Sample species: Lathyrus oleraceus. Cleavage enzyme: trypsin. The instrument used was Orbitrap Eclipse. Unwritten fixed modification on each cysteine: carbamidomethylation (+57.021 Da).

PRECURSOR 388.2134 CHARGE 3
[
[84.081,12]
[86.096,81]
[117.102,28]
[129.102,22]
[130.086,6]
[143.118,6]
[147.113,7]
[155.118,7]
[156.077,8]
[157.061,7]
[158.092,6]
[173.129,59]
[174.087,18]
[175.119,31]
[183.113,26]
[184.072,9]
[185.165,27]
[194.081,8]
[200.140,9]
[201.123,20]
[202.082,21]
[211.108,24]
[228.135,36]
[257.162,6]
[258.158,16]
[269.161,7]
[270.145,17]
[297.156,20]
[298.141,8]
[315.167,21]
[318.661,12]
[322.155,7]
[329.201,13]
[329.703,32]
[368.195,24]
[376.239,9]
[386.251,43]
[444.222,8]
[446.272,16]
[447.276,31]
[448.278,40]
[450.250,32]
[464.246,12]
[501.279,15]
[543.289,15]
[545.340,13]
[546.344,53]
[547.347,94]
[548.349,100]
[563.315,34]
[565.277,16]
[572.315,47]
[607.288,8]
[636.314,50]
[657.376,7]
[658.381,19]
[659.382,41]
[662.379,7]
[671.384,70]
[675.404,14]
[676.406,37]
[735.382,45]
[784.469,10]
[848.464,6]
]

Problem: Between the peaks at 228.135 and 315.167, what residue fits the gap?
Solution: The distance between the peaks is 87.032, which fits the residue mass of serine (S), 87.032.

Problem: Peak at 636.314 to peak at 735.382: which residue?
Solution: Delta = 99.068; match: valine (V) (residue mass 99.068).

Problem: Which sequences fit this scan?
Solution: INSIVADM[+15.9949]RK
Confidence: near certain, 99%

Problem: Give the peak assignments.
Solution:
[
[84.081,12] [K-NH3 immonium]
[86.096,81] [L/I immonium]
[117.102,28] [none]
[129.102,22] [y1-H2O+]
[130.086,6] [y1-NH3+]
[143.118,6] [none]
[147.113,7] [y1+]
[155.118,7] [none]
[156.077,8] [none]
[157.061,7] [none]
[158.092,6] [none]
[173.129,59] [none]
[174.087,18] [none]
[175.119,31] [none]
[183.113,26] [none]
[184.072,9] [none]
[185.165,27] [none]
[194.081,8] [none]
[200.140,9] [a2+]
[201.123,20] [none]
[202.082,21] [none]
[211.108,24] [b2-NH3+]
[228.135,36] [b2+]
[257.162,6] [none]
[258.158,16] [none]
[269.161,7] [none]
[270.145,17] [none]
[297.156,20] [b3-H2O+]
[298.141,8] [b3-NH3+]
[315.167,21] [b3+]
[318.661,12] [y5++]
[322.155,7] [none]
[329.201,13] [none]
[329.703,32] [none]
[368.195,24] [y6++]
[376.239,9] [none]
[386.251,43] [y3-CH4SO+]
[444.222,8] [none]
[446.272,16] [none]
[447.276,31] [none]
[448.278,40] [none]
[450.250,32] [y3+]
[464.246,12] [none]
[501.279,15] [y4-CH4SO+]
[543.289,15] [none]
[545.340,13] [none]
[546.344,53] [none]
[547.347,94] [none]
[548.349,100] [none]
[563.315,34] [none]
[565.277,16] [y4+]
[572.315,47] [y5-CH4SO+]
[607.288,8] [none]
[636.314,50] [y5+]
[657.376,7] [none]
[658.381,19] [none]
[659.382,41] [none]
[662.379,7] [none]
[671.384,70] [y6-CH4SO+]
[675.404,14] [none]
[676.406,37] [none]
[735.382,45] [y6+]
[784.469,10] [y7-CH4SO+]
[848.464,6] [y7+]
]

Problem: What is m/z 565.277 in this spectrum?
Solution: m/z 565.277 = y4+; the last 4 residues (DMRK), charge 1+.

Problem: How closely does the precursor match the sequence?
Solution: Error in ppm: +0.7 (calculated m/z 388.2131).